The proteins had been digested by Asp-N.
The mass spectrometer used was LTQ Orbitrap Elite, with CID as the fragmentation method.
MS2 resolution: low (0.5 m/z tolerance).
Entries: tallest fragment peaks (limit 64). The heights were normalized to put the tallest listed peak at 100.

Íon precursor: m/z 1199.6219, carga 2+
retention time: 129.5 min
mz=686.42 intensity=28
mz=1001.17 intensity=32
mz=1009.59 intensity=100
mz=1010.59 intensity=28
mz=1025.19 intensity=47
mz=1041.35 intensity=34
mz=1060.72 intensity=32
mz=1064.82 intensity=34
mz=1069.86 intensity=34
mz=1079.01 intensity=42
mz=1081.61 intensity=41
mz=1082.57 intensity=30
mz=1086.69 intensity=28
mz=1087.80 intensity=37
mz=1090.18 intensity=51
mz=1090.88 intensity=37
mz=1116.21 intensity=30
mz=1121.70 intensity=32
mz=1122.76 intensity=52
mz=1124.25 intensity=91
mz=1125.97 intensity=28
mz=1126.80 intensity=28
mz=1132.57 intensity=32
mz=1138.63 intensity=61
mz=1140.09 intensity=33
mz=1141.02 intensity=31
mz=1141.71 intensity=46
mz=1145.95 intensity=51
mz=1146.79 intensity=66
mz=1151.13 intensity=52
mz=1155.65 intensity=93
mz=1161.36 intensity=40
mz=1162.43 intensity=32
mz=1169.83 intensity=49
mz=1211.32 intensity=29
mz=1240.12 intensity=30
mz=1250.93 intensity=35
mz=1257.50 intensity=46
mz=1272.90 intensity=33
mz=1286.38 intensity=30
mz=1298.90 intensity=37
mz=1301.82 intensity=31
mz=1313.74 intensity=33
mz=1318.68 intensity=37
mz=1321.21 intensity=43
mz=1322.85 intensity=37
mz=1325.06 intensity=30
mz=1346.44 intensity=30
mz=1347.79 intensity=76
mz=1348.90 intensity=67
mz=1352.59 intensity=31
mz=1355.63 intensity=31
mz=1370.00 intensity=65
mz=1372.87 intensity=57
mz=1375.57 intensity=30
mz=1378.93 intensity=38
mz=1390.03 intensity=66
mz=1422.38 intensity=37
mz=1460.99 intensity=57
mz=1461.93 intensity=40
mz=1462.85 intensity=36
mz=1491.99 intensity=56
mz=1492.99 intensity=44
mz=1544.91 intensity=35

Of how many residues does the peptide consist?
The peptide is 21 residues long.

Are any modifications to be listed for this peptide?
Negative.

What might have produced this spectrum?
  DRATELPLILQQISEQNMVAE, probability 0.98

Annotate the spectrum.
686.42 b6 | 1009.59 b9 | 1010.59 b9 13C | 1122.76 b10 | 1250.93 b11 | 1378.93 b12 | 1491.99 b13 | 1492.99 b13 13C